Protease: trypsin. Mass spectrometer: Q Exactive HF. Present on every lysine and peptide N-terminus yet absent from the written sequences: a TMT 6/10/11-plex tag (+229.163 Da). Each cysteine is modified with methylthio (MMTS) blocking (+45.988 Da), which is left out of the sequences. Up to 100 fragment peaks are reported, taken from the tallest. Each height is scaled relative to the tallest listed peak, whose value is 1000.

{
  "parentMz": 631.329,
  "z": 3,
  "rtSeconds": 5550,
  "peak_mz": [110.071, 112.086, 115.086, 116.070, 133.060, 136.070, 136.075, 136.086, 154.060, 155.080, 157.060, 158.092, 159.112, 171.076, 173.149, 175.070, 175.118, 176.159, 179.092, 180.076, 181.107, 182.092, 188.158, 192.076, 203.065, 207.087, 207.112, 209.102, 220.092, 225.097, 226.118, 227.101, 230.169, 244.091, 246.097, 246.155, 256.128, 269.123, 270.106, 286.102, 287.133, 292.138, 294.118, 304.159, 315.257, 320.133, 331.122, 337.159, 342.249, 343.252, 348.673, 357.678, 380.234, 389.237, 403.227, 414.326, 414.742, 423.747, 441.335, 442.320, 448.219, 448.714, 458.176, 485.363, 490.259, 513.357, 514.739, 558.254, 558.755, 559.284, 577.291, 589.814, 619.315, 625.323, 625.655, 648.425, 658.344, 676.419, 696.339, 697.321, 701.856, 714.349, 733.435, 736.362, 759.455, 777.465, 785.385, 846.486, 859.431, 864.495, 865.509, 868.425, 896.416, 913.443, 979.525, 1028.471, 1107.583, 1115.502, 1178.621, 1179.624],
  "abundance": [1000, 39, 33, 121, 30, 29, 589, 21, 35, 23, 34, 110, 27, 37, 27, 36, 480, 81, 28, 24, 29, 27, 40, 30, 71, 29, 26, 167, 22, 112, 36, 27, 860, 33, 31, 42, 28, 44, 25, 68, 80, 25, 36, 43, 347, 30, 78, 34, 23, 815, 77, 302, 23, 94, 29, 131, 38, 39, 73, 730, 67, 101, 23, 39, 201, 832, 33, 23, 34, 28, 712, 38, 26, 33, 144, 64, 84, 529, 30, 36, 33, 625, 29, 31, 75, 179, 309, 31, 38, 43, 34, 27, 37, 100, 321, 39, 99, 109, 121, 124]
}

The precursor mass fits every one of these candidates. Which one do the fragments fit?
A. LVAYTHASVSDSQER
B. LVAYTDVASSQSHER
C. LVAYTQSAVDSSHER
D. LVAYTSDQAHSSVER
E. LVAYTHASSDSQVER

The peptide is LVAYTSDQAHSSVER (D). Ion types: b and y; matched: 10 for A, 10 for B, 10 for C, 25 for D and 11 for E.

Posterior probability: 0.90
Matched peaks: 110.071 (imm. H), 112.086 (imm. R-NH3), 136.075 (imm. Y), 157.060 (internal-SS-H2O), 158.092 (y_1-NH3), 175.070 (internal-SS), 175.118 (y_1), 181.107 (internal-AH-CO), 203.065 (internal-SD), 207.087 (internal-HS-H2O), 209.102 (internal-AH), 225.097 (internal-HS), 230.169 (intact tag), 244.091 (internal-DQ), 287.133 (y_2-NH3), 304.159 (y_2), 315.257 (a_1), 331.122 (internal-SDQ), 337.159 (internal-QAH), 343.252 (b_1), 348.673 (y_6-H2O^2+), 357.678 (y_6^2+), 403.227 (y_3), 414.326 (a_2), 442.320 (b_2), 448.219 (y_8-H2O^2+), 448.714 (y_8-NH3^2+), 485.363 (a_3), 490.259 (y_4), 513.357 (b_3), 514.739 (y_9^2+), 558.254 (y_10^2+), 559.284 (y_5-H2O), 577.291 (y_5), 625.323 (precursor-H2O^3+), 625.655 (precursor-NH3^3+), 648.425 (a_4), 658.344 (b_10^2+), 676.419 (b_4), 696.339 (y_6-H2O), 697.321 (y_6-NH3), 701.856 (b_11^2+), 714.349 (y_6), 736.362 (b_12-H2O^2+), 759.455 (b_5-H2O), 777.465 (b_5), 785.385 (y_7), 846.486 (b_6-H2O), 859.431 (b_14^2+), 864.495 (b_6), 896.416 (y_8-NH3), 913.443 (y_8), 979.525 (b_7), 1028.471 (y_9), 1107.583 (b_8), 1115.502 (y_10), 1178.621 (b_9), 1179.624 (b_9 isotope)